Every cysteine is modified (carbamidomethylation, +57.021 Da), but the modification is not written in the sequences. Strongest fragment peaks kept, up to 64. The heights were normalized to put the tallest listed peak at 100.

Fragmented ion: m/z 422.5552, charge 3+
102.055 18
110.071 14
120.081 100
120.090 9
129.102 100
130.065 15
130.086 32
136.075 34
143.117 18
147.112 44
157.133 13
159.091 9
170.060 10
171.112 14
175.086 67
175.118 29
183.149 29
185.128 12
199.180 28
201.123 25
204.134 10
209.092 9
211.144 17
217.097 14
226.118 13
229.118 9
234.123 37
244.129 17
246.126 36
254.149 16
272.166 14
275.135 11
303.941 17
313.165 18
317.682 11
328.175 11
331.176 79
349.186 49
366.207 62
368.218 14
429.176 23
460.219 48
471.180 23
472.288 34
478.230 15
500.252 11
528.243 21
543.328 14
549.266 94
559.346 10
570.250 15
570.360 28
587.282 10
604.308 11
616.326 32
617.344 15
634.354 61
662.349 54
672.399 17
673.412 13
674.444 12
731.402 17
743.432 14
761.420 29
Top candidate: NFDKVLAEW(ox)K (fairly confident, 90%)
PTMs: oxidation on W9
Elemental formula: C59H88N14O17
Calculated mass: 1264.6452 Da
Bond coverage: 6 of 9
Stretches of unproven order: N1-K4
Assigned peaks: 147.112 y(1)+ | 349.186 y(2)+ | 478.230 y(3)+ | 549.266 y(4)+ | 275.135 y(4)++ | 662.349 y(5)+ | 761.420 y(6)+ | 604.308 b(5)+ | 129.102 y(1)-H2O+ | 130.086 y(1)-NH3+ | 331.176 y(2)-H2O+ | 460.219 y(3)-H2O+ | 587.282 b(5)-NH3+ | 234.123 a(2)+ | 102.055 imm. E | 120.081 imm. F | 159.091 imm. W

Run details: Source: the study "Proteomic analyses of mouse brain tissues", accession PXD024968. The sample under study is from Mus musculus. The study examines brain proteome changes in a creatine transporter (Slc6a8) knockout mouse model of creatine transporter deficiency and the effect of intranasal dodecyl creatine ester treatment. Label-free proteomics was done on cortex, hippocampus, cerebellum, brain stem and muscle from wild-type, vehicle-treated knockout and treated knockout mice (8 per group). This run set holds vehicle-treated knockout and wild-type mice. Peptides were produced with trypsin as the protease. The measurements used Q Exactive HF as the mass spectrometer and HCD for fragmentation.